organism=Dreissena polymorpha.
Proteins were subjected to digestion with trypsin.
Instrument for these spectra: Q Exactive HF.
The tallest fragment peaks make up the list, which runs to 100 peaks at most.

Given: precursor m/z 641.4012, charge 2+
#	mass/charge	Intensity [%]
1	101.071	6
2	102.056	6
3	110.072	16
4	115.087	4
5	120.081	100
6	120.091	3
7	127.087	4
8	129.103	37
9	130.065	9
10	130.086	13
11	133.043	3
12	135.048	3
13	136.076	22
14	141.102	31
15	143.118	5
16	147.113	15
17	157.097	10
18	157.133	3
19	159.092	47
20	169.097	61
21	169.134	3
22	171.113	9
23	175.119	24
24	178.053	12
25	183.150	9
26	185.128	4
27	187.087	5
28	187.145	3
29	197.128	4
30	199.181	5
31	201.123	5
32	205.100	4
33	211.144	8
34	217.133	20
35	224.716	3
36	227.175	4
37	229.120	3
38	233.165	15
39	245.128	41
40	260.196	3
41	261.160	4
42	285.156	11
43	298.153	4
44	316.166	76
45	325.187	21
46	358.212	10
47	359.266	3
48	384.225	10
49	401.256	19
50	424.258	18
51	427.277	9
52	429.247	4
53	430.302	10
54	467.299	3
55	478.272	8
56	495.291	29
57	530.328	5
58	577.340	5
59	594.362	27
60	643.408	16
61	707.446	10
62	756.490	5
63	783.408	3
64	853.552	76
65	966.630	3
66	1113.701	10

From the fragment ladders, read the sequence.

Taking the precursor at m/z 641.4012 with its charge of 2+, we get a neutral mass of 1280.788 Da.

From the C-terminus, the y series, with water plus one proton (19.018) as its origin:
y1 147.113: +128.095 = K
y2 260.196: +113.083 = L/I
y3 359.266: +99.070 = V
y4 430.302: +71.036 = A
y6 643.408: +213.106 = possibly G + R, or N + V
y7 756.490: +113.082 = L/I
y8 853.552: +97.062 = P
y9 966.630: +113.078 = L/I
y10 1113.701: +147.071 = F
End of the y ladder to MH+: 168.09 = possibly A + P

In the b series, reading runs from the N-terminus and begins at a proton (1.007):
b2 169.097: +168.090 = possibly A + P
b3 316.166: +147.069 = F
b4 429.247: +113.081 = L/I

Partial sequence: {168.090}FLPL{213.106}AVLK. I and L are not distinguished.

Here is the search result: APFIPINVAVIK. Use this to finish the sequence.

168.090: AP, 168.090 by calculation
213.106: NV, 213.111 by calculation
Calculated mass 1280.786 Da; observed 1280.788 Da.

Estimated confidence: high
Fragment annotation:
| m/z | ion |
|---|---|
| 147.113 | y(1)+ +K |
| 260.196 | y(2)+ +I |
| 359.266 | y(3)+ +V |
| 430.302 | y(4)+ +A |
| 643.408 | y(6)+ +NV |
| 756.490 | y(7)+ +I |
| 853.552 | y(8)+ +P |
| 427.277 | y(8)++ |
| 966.630 | y(9)+ +I |
| 1113.701 | y(10)+ +F |
| 169.097 | b(2)+ +AP |
| 316.166 | b(3)+ +F |
| 429.247 | b(4)+ +I |
| 129.103 | y(1)-H2O+ |
| 130.086 | y(1)-NH3+ |
| 298.153 | b(3)-H2O+ |
| 141.102 | a(2)+ |
| 401.256 | a(4)+ |
| 143.118 | internal VA-CO |
| 171.113 | internal VA |
| 183.150 | internal IP-CO |
| 211.144 | internal IP |
| 217.133 | internal PF-CO |
| 233.165 | internal FI-CO |
| 245.128 | internal PF |
| 261.160 | internal FI |
| 285.156 | internal NVA |
| 325.187 | internal PIN |
| 358.212 | internal PFI |
| 384.225 | internal NVAV |
| 424.258 | internal PINV |
| 495.291 | internal PINVA |
| 594.362 | internal PINVAV |
| 120.081 | immonium F |